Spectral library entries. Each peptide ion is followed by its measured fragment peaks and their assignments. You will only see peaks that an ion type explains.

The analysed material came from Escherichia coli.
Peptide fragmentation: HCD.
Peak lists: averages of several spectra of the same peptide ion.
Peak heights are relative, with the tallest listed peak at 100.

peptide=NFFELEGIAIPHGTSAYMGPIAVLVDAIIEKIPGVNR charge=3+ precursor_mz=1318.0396
[277.118 19] "int FE";
[289.163 9] "y2";
[390.203 15] "int FEL";
[409.188 48] "b3";
[521.206 11] "b4-NH3";
[525.279 15] "y5-NH3";
[538.231 51] "b4";
[623.320 9] "a5";
[634.293 10] "b5-NH3";
[651.312 25] "b5";
[655.390 59] "y6";
[763.336 12] "b6-NH3";
[780.358 22] "b6";
[783.485 66] "y7";
[820.355 22] "b7-NH3";
[837.382 34] "b7";
[912.529 72] "y8";
[922.471 12] "a8";
[933.440 14] "b8-NH3";
[950.467 31] "b8";
[1004.480 22] "b9-NH3";
[1021.504 42] "b9";
[1025.612 100] "y9";
[1138.700 47] "y10";
[1209.732 73] "y11";
[1210.721 46] "y11 iso1";
[1324.759 88] "y12";
[1368.710 11] "b12";
[1423.830 73] "y13";
[1536.913 68] "y14";
[1635.972 31] "y15"
ID confidence: near certain

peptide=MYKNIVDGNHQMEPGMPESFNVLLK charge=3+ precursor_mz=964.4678
[260.199 15] "y2";
[267.118 41] "a2";
[292.167 11] "int YK";
[295.113 11] "b2";
[373.284 13] "y3";
[423.209 7] "b3";
[523.801 17] "y9^2";
[537.248 20] "b4";
[575.250 9] "int PESFN";
[650.335 18] "b5";
[650.812 15] "b11^2";
[651.314 17] "b11^2 iso1";
[666.360 17] "y12^2";
[674.317 12] "int PESFNV";
[716.331 9] "b12^2";
[772.343 8] "b13-NH3^2";
[780.856 25] "b13^2";
[787.402 8] "y14-H2O^2";
[820.502 14] "y7";
[857.891 9] "b15^2";
[864.433 11] "b7";
[923.415 17] "b16^2";
[932.524 15] "y8-NH3";
[1014.495 8] "y18^2";
[1046.596 100] "y9";
[1072.001 8] "y19^2";
[1072.520 16] "y19^2 iso1";
[1121.537 15] "y20^2";
[1172.557 9] "b10";
[1177.635 7] "y10";
[1226.597 7] "y22-NH3^2";
[1234.660 11] "y11";
[1235.114 14] "y22^2";
[1235.619 26] "y22^2 iso1";
[1299.152 7] "y23^2";
[1331.713 98] "y12";
[1460.757 14] "y13";
[1560.708 20] "b13";
[1591.797 15] "y14"
ID confidence: near certain